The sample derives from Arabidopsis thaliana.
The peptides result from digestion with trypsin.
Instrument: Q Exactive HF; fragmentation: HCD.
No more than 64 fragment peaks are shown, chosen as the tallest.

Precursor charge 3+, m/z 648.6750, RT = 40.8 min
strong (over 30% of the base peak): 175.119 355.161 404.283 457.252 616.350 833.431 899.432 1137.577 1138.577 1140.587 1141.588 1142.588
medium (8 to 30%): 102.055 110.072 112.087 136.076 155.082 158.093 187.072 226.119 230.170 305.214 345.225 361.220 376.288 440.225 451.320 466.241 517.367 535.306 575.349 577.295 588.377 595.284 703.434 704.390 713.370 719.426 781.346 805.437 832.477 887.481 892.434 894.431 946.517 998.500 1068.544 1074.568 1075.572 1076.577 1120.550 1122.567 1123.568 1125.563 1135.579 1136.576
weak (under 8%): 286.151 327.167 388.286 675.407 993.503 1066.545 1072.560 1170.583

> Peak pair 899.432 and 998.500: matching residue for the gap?
The two peaks differ by 99.068; this matches valine (V), residue mass 99.068.

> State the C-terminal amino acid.
R = arginine.

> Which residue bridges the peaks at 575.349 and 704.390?
The residue matching the gap of 129.041 is glutamate (E), residue mass 129.043.

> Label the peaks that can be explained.
175.119 y1, 457.252 y4, 713.370 y6, 899.432 y8, 998.500 y9, 404.283 b1, 575.349 b4, 704.390 b5, 833.431 b6, 946.517 b7, 158.093 y1-NH3, 440.225 y4-NH3, 376.288 a1, 805.437 a6, 102.055 E immonium, 112.087 R-NH3 immonium, 305.214 whole tag

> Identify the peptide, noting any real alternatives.
(tmtpro)-VGGGEEIVGEQQPQGR - near certain, 99%
Looks chimeric with: (tmtpro)-VIGEEYQR/2 at m/z 649.36, with 466.241 y3, 517.367 b2, 595.284 y4, 703.434 b4, 781.346 y6, 832.477 b5, 894.431 y7